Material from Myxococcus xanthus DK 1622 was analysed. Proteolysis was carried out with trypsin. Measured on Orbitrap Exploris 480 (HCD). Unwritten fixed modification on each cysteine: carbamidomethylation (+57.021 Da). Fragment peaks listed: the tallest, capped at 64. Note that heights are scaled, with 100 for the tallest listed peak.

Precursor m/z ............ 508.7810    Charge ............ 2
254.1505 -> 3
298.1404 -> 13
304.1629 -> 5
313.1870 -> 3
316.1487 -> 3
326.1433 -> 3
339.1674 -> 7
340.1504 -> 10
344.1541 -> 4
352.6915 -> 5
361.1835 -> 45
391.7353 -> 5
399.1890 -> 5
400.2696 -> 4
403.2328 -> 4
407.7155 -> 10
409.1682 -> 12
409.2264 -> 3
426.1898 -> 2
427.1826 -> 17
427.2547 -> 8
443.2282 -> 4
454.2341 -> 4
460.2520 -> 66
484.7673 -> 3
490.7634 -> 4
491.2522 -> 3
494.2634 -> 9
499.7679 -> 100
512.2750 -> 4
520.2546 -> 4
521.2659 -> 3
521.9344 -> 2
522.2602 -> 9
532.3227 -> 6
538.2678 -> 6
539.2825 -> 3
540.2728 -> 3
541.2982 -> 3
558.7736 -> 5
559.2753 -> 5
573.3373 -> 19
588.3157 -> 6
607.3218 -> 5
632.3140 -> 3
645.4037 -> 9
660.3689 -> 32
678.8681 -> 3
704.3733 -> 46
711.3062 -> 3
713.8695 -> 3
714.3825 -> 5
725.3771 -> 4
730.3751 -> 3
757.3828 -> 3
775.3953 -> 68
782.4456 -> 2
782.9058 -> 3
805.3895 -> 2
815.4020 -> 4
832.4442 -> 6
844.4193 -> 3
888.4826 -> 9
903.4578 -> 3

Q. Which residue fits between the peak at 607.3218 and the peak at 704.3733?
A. The spacing of 97.0515 matches proline (P), whose residue mass is 97.0528.

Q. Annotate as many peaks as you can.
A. precursor-H2O^2 (499.7679); y6 (704.3733); y7-H2O^2 (407.7155); y7 (832.4442); y6^2 (352.6915); y2 (304.1629); y5 (607.3218); y3 (403.2328); y8-H2O^2 (443.2282); y7-NH3 (815.4020); b3 (313.1870); y8 (903.4578)

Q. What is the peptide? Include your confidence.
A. {"LAQPGFVER": "90%", "LAQPFGVER": "10%"}

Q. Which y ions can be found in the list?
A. y2, y3, y5, y6, y7 and y8.

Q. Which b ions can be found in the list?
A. b3.

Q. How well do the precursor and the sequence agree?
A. We calculate m/z 508.7798, so the error is +2.3 ppm.